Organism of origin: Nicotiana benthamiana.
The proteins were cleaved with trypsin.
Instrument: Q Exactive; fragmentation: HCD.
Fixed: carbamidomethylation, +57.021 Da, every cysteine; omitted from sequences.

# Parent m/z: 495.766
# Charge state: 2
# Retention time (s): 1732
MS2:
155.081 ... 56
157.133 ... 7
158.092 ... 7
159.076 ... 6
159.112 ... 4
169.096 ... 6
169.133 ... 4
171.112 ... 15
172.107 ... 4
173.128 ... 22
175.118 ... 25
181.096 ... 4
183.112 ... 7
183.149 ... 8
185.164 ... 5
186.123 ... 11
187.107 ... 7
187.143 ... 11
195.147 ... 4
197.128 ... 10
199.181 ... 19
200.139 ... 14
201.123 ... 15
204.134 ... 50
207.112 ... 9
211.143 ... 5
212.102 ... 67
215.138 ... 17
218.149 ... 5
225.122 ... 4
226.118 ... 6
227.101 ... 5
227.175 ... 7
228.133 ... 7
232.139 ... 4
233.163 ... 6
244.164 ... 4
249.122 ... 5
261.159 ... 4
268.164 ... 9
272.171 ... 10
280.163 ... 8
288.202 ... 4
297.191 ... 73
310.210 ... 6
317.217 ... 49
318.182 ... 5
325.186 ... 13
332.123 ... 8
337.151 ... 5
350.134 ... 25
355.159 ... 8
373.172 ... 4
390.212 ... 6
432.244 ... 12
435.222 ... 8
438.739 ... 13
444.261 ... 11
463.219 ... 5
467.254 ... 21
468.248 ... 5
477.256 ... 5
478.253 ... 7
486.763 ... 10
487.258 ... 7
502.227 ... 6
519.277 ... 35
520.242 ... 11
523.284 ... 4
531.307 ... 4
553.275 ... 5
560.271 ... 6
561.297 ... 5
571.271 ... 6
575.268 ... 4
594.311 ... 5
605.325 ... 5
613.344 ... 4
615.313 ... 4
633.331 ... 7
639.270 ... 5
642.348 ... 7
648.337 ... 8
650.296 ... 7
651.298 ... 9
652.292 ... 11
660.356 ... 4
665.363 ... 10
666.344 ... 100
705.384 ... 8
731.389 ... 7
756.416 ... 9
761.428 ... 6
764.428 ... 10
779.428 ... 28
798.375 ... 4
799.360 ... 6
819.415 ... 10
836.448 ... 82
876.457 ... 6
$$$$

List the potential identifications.
GPGLFSDIGK
Confidence in the match: almost certain, 99%

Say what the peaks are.
| m/z | ion |
|---|---|
| 155.08 | b2 |
| 171.11 | int(GL) |
| 186.12 | y2-H2O |
| 187.11 | y2-NH3 |
| 204.13 | y2 |
| 212.10 | b3 |
| 233.16 | int(LF-CO) |
| 261.16 | int(LF) |
| 268.16 | int(PGL) |
| 297.19 | a4 |
| 317.22 | y3 |
| 318.18 | int(GLF) |
| 325.19 | b4 |
| 332.12 | int(FSD-H2O) |
| 350.13 | int(FSD) |
| 373.17 | int(SDIG) |
| 432.24 | y4 |
| 463.22 | int(LFSD) |
| 467.25 | y9²⁺ |
| 486.76 | precursor-H2O²⁺ |
| 519.28 | y5 |
| 648.34 | y6-H2O |
| 666.34 | y6 |
| 779.43 | y7 |
| 819.42 | y8-NH3 |
| 836.45 | y8 |

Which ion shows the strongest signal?
mz=666.344; ion=y6; description=the last 6 residues (FSDIGK), charge 1+

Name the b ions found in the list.
b2, b3 and b4.

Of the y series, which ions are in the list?
y2, y3, y4, y5, y6, y7, y8 and y9.

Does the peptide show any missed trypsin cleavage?
Count: 0.